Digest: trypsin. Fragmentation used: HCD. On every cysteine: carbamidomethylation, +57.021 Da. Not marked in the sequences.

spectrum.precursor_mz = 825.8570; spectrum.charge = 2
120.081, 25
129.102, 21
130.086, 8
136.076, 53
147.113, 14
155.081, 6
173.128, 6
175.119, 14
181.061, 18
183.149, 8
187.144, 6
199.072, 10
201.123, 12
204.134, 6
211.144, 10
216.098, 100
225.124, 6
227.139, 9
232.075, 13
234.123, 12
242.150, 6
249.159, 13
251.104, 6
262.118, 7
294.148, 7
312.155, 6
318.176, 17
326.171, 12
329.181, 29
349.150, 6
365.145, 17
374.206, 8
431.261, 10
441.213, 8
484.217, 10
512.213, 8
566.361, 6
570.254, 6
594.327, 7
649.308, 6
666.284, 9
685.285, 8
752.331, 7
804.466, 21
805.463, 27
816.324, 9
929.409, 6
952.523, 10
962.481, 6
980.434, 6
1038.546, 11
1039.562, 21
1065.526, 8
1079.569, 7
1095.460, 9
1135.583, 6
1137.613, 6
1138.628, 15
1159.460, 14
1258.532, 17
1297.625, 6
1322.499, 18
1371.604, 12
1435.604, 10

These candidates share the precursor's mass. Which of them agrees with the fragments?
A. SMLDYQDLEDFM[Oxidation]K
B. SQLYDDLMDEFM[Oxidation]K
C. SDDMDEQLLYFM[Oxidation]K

Choose B, SQLYDDLMDEFM[Oxidation]K. Matched b and y ions per candidate: 5 for A, 11 for B and 3 for C.

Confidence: confident, 99%
What each peak is:
  120.081 Imm-F
  129.102 y1-H2O
  130.086 y1-NH3
  136.076 Imm-Y
  147.113 y1
  199.072 b2-NH3
  216.098 b2
  294.148 y2
  312.155 b3-NH3
  329.181 b3
  441.213 y3
  570.254 y4
  685.285 y5
  752.331 y6-CH4SO
  816.324 y6
  929.409 y7
  980.434 y8-CH4SO
  1095.460 y9-CH4SO
  1159.460 y9
  1258.532 y10-CH4SO
  1371.604 y11-CH4SO
  1435.604 y11
Probable co-eluting peptide: YSNFVSFPLYLNGK/2 at m/z 824.92, with y2 204.134, b2 251.104, y3 318.176, b3 365.145, y4 431.261, b4 512.213, y5 594.327